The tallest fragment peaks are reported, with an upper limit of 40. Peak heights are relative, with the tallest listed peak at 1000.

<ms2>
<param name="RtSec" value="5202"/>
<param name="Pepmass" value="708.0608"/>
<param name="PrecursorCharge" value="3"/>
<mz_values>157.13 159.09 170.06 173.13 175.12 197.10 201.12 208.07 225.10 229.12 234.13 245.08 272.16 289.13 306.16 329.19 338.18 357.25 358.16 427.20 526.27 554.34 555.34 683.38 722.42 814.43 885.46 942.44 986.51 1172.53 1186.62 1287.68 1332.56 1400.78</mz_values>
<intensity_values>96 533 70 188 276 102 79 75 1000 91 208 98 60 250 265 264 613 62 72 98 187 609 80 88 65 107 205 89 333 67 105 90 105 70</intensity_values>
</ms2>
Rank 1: SHLLTGLLTSITAMEPKPGR (confidence 0.99)
Modified residues: none; Calculated mass: 2121.1616 Da; Precursor mass error: -0.5 ppm; Intensity explained: 63%; Bonds covered: 12 of 19; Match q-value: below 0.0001; Precursor neutral mass: 2121.161 Da
Marked peaks: b2 (225.10) | b3 (338.18) | y5 (554.34) | y9 (986.51) | y1 (175.12) | y3 (329.19) | y8 (885.46) | int. SI-CO (173.13) | y7 (814.43) | y11 (1186.62) | a2 (197.10) | y12 (1287.68) | y6 (683.38) | int. SI (201.12) | y13 (1400.78) | b7 (722.42) | int. LTG (272.16)

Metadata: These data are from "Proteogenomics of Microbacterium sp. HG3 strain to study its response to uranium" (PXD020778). The sample comes from Microbacterium sp. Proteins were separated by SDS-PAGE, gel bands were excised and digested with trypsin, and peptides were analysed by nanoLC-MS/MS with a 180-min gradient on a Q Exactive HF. Sample conditions: strain: HG3. The sample was digested using trypsin. Analysis was carried out on Q Exactive HF.